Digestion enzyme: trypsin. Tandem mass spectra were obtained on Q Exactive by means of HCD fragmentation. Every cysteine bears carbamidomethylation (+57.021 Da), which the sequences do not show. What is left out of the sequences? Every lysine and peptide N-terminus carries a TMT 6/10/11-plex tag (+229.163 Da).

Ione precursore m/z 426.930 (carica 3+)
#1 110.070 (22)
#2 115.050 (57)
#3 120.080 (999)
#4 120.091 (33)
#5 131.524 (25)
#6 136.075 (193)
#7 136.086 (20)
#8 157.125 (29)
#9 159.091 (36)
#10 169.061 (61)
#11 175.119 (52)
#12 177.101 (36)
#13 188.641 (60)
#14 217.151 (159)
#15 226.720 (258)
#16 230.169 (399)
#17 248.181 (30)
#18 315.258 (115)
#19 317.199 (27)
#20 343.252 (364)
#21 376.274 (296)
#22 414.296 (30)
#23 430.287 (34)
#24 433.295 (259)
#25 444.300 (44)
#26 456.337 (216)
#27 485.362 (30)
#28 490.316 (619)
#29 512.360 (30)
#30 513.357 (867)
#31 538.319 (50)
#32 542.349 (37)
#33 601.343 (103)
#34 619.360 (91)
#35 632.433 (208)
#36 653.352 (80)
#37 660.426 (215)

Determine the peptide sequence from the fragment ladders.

The precursor ion (m/z 426.930, charge 3+) has a neutral mass of 1277.768 Da.

y ions read from the C-terminal end; the starting point is water plus a proton (19.018):
y1 376.274: +357.256 = K(+229.16)
y2 433.295: +57.021 = G
y3 490.316: +57.021 = G
y4 619.360: +129.044 = E
Gap from the last y ion to MH+: 659.42 = an open gap

b ladder from the N-terminus, baseline proton = 1.007:
b1 343.252: +342.245 = L/I with the terminal +229.16
b2 456.337: +113.085 = L/I
b3 513.357: +57.020 = G
b4 660.426: +147.069 = F

The peptide matched here is LLGFEGGK; its mass is calculated as 1277.775 Da. Note that the steps do not separate L from I.

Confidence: confident, 99%
Fragment annotation:
ion	m/z
y1	376.274
y1(2+)	188.641
y2	433.295
y2(2+)	217.151
y3	490.316
y4	619.360
b1	343.252
b2	456.337
b3	513.357
b4	660.426
y4-H2O	601.343
a1	315.258
a3	485.362
a4	632.433
internal GG	115.050
F immonium	120.080
intact tag	230.169